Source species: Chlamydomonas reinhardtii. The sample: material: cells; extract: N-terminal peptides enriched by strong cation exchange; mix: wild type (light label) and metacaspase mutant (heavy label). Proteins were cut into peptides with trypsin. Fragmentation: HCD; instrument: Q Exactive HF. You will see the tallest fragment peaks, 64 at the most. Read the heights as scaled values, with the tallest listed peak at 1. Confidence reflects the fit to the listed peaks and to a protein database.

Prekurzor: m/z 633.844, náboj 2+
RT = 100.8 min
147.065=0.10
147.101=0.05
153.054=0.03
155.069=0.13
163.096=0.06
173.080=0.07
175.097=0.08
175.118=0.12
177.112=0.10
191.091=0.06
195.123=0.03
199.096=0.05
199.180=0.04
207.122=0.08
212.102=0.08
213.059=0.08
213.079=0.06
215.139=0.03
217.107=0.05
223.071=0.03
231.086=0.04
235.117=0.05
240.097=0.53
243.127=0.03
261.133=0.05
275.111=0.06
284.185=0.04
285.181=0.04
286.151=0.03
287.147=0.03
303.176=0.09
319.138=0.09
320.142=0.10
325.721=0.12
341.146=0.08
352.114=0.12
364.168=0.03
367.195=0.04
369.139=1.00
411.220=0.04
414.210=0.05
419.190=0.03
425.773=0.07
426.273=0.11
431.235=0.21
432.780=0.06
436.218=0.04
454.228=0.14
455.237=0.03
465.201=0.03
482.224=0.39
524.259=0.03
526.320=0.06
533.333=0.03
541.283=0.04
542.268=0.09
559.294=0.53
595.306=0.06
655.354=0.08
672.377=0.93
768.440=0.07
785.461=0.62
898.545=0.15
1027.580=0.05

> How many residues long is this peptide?
Peptide length = 10 residues.

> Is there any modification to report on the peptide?
Yes, record cyclisation to pyroglutamate on the N-terminus.

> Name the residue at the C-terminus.
The residue is arginine (R).

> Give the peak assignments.
y1 +R 175.12 | y2 +Q 303.18 | y3 +Q 431.24 | y4 +Q 559.29 | y5 +L 672.38 | y6 +L 785.46 | y7 +L 898.55 | y8 +E 1027.58 | b2 +[-17.0265]-QQ 240.10 | b3 +E 369.14 | b4 +L 482.22 | b5 +L 595.31 | y2-NH3 286.15 | y3-NH3 414.21 | y4-H2O 541.28 | y4-NH3 542.27 | y5-NH3 655.35 | y6-NH3 768.44 | b2-NH3 223.07 | b3-NH3 352.11 | b4-NH3 465.20 | a2 212.10 | a3 341.15 | a4 454.23

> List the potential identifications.
[-17.0265]-QQELLLQQQR, confident

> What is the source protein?
ARID domain-containing protein (CHLRE_12g508050v5, A0A2K3D2T6), residues 1400 to 1409.

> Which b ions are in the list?
b2, b3, b4 and b5.

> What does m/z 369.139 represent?
The peak at m/z 369.139 is the ion b3, which here means the first 3 residues (QQE), charge 1+.